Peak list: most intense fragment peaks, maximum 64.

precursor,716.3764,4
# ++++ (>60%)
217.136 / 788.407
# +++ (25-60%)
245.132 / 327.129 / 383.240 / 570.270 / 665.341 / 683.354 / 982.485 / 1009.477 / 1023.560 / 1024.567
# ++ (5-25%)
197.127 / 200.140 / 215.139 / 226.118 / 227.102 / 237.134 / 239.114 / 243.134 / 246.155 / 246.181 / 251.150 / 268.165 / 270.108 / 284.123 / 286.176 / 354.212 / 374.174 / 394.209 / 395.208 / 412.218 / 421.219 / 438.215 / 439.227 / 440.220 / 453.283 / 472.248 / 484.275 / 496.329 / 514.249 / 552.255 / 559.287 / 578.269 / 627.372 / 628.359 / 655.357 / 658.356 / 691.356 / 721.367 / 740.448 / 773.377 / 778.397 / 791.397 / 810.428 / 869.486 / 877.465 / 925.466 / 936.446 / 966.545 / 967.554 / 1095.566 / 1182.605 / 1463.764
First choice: MLELDPQKVNIN(deam)GGAVSLGHPIGMSGAR (55%); MLELDPQKVNINGGAVSLGHPIGMSGAR picked at isotope +1 (15%); MLELDPQKVN(deam)INGGAVSLGHPIGMSGAR (10%)
Precursor neutral mass: 2861.476 Da
Peaks accounted for (best match): a2 = 217.136; b2 = 245.132; y2 = 246.155; int PIG = 268.165; int PQK = 354.212; b3 = 374.174; int PQKV = 453.283; y6 = 578.269; y7 = 691.356; y8 = 788.407; b15²⁺ = 791.397; y9 = 925.466; y10 = 982.485; y11 = 1095.566; y12 = 1182.605

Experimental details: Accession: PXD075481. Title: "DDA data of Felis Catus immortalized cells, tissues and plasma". The sample was taken from Felis catus. The sample: material: brain tissue; health: healthy. The proteins were cleaved with trypsin. The measurements used Q Exactive HF as the mass spectrometer and HCD for fragmentation.